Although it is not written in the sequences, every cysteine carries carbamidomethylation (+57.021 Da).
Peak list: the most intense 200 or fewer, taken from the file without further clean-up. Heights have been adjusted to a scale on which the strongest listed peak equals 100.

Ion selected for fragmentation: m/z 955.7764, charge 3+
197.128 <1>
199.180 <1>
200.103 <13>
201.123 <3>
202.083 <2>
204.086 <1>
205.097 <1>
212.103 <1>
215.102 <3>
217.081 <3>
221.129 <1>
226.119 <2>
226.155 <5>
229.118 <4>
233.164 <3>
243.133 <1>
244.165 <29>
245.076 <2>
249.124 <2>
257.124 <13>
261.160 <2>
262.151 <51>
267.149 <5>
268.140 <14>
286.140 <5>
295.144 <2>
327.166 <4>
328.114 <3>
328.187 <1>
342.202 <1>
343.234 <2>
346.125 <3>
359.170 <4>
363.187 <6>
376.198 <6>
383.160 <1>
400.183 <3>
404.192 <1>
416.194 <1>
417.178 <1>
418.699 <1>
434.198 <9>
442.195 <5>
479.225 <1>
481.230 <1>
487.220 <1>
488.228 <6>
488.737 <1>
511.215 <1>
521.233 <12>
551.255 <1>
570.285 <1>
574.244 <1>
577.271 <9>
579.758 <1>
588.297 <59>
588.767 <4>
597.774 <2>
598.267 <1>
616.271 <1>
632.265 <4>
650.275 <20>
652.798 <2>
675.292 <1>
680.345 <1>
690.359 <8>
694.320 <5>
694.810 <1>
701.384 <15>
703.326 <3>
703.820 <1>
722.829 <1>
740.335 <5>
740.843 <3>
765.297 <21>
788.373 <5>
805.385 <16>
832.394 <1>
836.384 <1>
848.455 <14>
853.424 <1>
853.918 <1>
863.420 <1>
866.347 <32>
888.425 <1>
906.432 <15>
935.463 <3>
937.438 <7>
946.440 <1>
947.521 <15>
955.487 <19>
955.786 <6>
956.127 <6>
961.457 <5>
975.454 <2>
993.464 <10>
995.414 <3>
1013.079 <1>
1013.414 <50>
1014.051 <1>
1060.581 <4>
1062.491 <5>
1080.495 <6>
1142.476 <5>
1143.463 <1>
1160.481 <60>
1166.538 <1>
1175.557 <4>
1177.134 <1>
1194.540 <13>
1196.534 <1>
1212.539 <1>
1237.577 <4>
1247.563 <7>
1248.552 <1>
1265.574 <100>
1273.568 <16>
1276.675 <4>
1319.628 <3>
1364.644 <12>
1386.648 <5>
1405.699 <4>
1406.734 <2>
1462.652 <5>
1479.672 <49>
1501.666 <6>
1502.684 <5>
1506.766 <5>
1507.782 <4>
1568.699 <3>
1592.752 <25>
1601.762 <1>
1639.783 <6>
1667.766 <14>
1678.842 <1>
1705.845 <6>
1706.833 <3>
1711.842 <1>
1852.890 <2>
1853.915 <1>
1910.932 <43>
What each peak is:
262.151  y2 +SR
434.198  y4 +GD
521.233  y5 +S
650.275  y6 +E
765.297  y7 +D
383.160  y7²⁺
866.347  y8 +T
1013.414  y9 +F
1160.481  y10 +F
1273.568  y11 +L
1386.648  y12 +L
1501.666  y13 +D
836.384  y15²⁺ +AV
268.140  b2 +(-17.03)-QR
577.271  b5 +PPD
690.359  b6 +L
805.385  b7 +D
906.432  b8 +T
993.464  b9 +S
1080.495  b10 +S
1194.540  b11 +N
597.774  b11²⁺
1265.574  b12 +A
1364.644  b13 +V
1479.672  b14 +D
740.335  b14²⁺
1592.752  b15 +L
1705.845  b16 +L
853.424  b16²⁺
1852.890  b17 +F
359.170  y3-H2O
416.194  y4-H2O
417.178  y4-NH3
632.265  y6-H2O
995.414  y9-H2O
1142.476  y10-H2O
1143.463  y10-NH3
888.425  b8-H2O
975.454  b9-H2O
488.228  b9-H2O²⁺
1062.491  b10-H2O
588.767  b11-H2O²⁺
1247.563  b12-H2O
1462.652  b14-NH3
788.373  b15-NH3²⁺
1166.538  a11
1237.577  a12
201.123  int(DL-CO)
202.083  int(SN)
215.102  int(VD)
217.081  int(DT)
221.129  int(FT-CO)
229.118  int(DL)
233.164  int(LF-CO)
245.076  int(DE)
249.124  int(FT)
261.160  int(LF)
267.149  int(FF-CO)
286.140  int(AVD)
295.144  int(FF)
328.114  int(TDE-H2O)
328.187  int(VDL)
342.202  int(DLL)
346.125  int(TDE)
400.183  int(NAVD)
511.215  int(FFTD)
740.843  b14²⁺+i
Assignment: (-17.03)-QRPPDLDTSSNAVDLLFFTDESGDSR 99%
PTMs: cyclisation to pyroglutamate on the N-terminus
Mass error: -0.9 ppm
Matched intensity: 64%
Cleavages seen: 20 of 25
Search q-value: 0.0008
Source protein: Complement C1r subcomponent (C1R, P00736)
Protein positions: 271-296
Species: Homo sapiens
Residues whose order the peaks leave open: Q1-R2, P3-D5, G23-D24, S25-R26

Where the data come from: The sample was obtained from Homo sapiens. The sample: material: cerebrospinal fluid. The proteins were cleaved with trypsin. MS used: Q Exactive. Fragments with a clear isotope pattern were recalculated as singly charged ions.